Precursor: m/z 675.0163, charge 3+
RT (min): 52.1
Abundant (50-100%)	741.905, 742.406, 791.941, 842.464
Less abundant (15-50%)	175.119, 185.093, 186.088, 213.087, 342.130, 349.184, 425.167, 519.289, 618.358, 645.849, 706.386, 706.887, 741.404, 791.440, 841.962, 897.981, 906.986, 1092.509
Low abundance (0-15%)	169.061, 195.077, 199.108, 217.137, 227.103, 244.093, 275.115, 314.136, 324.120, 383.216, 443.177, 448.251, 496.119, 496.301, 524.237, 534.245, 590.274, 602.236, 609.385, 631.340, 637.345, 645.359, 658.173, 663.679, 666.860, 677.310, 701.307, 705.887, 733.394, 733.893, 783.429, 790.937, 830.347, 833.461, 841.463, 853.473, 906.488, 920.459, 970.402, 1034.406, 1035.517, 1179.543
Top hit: DPETVAKYRE[Dehydrated]NELLHAR
Posterior probability: 45%
Not ruled out: DPETVAKYRENE[Dehydrated]LLHAR [45%]
Source protein: Chlorophyll a-b binding protein, chloroplastic (lhcb5, Q9FEK6) | Protein positions: 93-109 | Protein's organism: Chlamydomonas reinhardtii
Fragment annotation for the first candidate:
* 175.119 = y1
* 185.093 = a2
* 195.077 = b2-H2O
* 213.087 = b2
* 314.136 = a3
* 324.120 = b3-H2O
* 342.130 = b3
* 383.216 = y3
* 425.167 = b4-H2O
* 443.177 = b4
* 496.301 = y4
* 524.237 = b5-H2O
* 609.385 = y5
* 705.887 = y11++
* 741.404 = y12++
* 790.937 = y13++
* 841.463 = y14++

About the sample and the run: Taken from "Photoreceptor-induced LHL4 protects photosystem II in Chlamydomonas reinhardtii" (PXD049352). The analysed material came from Chlamydomonas reinhardtii. Digestion enzyme: trypsin. Instrument used: Orbitrap Exploris 480.